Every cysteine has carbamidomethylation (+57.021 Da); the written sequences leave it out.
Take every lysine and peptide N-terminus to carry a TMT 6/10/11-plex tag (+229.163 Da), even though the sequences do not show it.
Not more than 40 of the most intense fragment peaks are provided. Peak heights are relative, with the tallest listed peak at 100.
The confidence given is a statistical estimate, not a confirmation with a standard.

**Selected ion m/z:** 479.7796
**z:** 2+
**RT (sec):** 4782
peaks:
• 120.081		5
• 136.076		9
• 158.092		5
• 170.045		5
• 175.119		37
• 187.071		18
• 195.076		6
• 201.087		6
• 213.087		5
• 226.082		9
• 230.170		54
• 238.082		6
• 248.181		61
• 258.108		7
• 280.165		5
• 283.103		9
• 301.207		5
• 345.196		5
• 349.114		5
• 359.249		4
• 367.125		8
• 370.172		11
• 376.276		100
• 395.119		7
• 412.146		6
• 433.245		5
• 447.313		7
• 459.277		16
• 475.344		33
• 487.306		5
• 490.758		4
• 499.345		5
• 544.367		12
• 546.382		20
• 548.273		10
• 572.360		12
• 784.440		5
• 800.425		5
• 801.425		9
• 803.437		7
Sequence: ATGIPDR (good)
Formula: C38[13C]4H72N11[15N]O13
Intensity explained: 28%
Cleavages seen: 4 of 6
Observed mass: 957.545 Da
Order taken from the database: T2-G3, P5-D6
Assigned peaks: 158.092 y1-NH3, 175.119 y1, 230.170 cleaved tag, 301.207 b1, 370.172 y3-NH3, 459.277 b3, 544.367 a4, 572.360 b4, 784.440 b6

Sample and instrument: The sample analysed here came from Homo sapiens. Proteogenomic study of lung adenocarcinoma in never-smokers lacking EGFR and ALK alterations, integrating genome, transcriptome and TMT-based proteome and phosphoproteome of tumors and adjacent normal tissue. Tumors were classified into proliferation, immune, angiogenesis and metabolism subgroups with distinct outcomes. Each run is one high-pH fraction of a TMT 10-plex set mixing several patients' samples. Conditions of this sample: material: lung tissue; clinical group: never-smoker lung adenocarcinoma without EGFR or ALK alteration; extract: tryptic peptides, high-pH reversed-phase fraction, global proteome; fraction: 6. Proteins were proteolysed with trypsin. MS/MS on Q Exactive, fragmentation by HCD.